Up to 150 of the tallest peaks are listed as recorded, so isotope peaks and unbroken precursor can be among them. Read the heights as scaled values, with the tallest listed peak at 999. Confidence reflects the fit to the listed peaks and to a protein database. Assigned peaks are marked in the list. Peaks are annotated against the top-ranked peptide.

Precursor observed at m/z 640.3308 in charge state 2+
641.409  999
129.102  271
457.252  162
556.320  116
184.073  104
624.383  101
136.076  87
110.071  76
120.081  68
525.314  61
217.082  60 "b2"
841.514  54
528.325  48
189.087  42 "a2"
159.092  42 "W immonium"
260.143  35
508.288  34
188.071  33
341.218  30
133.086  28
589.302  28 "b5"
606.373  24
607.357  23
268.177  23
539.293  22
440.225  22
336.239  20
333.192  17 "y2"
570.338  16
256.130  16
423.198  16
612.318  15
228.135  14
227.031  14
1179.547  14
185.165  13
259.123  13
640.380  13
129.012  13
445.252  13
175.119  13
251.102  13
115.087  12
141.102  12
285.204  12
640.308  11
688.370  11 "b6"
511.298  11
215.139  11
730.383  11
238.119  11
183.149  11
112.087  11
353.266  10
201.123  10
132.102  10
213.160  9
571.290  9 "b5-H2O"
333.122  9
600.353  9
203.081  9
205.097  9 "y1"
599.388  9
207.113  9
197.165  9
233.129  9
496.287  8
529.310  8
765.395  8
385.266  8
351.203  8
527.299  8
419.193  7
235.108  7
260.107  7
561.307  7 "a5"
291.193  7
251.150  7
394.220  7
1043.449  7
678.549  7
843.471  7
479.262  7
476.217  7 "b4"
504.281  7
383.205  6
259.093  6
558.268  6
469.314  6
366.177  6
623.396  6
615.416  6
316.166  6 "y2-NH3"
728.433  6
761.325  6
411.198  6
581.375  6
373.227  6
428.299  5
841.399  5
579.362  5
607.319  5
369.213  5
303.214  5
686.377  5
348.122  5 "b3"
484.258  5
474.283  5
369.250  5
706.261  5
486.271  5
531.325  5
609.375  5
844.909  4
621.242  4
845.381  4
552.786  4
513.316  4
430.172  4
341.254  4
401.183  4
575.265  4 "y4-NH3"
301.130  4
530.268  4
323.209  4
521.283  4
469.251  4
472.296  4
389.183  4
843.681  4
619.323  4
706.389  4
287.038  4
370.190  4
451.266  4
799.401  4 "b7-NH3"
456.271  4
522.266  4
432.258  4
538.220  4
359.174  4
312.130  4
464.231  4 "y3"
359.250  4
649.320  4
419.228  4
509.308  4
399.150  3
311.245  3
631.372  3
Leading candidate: SEMKLVQMKW
ID confidence: probable
PTMs: none
Chemical formula: C57H94N14O15S2
Monoisotopic mass: 1278.6465 Da
Explained intensity: 7%
Bond coverage: 8 of 9
Source protein: Mediator of RNA polymerase II transcription subunit 24 (MED24, O75448)
Location: 565-574
Taxon: Homo sapiens
Observed mass: 1278.647 Da
Stretches of unproven order: S1-E2

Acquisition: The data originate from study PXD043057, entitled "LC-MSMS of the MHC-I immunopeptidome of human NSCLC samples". Sample species: Homo sapiens. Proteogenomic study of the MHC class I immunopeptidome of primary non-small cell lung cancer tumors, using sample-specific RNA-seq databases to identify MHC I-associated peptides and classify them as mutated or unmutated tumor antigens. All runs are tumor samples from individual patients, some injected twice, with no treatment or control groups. Recorded for this sample: material: lung tumor tissue; clinical group: non-small cell lung carcinoma; extract: MHC class I immunoprecipitation (W6/32), eluted peptides. Protease digestion: not performed. The measurements were made on orbitrap.